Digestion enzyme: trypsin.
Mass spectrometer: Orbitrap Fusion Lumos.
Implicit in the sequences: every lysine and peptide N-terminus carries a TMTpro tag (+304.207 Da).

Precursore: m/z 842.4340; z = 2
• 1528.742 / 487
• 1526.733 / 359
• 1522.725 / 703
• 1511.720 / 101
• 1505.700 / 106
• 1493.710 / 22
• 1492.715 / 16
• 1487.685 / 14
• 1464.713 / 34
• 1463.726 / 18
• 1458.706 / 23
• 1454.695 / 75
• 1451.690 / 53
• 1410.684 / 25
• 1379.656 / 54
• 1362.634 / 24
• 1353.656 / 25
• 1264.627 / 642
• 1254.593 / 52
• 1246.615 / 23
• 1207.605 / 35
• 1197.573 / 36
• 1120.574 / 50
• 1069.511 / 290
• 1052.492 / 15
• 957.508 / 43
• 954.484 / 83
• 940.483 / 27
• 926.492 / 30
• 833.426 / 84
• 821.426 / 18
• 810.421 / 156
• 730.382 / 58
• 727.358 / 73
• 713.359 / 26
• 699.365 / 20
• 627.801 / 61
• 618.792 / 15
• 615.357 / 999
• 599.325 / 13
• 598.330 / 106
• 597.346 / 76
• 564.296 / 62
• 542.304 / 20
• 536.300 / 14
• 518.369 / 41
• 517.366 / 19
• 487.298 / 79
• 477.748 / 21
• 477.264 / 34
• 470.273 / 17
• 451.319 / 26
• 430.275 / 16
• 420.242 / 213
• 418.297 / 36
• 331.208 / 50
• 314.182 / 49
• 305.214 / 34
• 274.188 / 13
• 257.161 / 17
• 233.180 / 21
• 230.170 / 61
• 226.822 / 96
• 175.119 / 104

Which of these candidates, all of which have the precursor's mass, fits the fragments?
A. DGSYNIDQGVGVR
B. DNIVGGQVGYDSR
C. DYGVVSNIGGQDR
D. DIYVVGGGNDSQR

Choose A, DGSYNIDQGVGVR.

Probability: 99%
Identified fragments: y1 at 175.119, y2-NH3 at 257.161, y2 at 274.188, intact tag at 305.214, y3-NH3 at 314.182, y3 at 331.208, b1 at 420.242, y4 at 430.275, y5-NH3 at 470.273, b2 at 477.264, y5 at 487.298, a3 at 536.300, b3 at 564.296, y6-NH3 at 598.330, y6 at 615.357, a4 at 699.365, y7-NH3 at 713.359, b4 at 727.358, y7 at 730.382, prec-H2O 2+ at 833.426, a6 at 926.492, y9-NH3 at 940.483, b6 at 954.484, y9 at 957.508, b7-NH3 at 1052.492, b7 at 1069.511, y10 at 1120.574, b8 at 1197.573, y11 at 1207.605, y12-H2O at 1246.615, b9 at 1254.593, y12 at 1264.627, b10 at 1353.656, b11 at 1410.684, b12-NH3 at 1492.715, b12-NH3 M+1 at 1493.710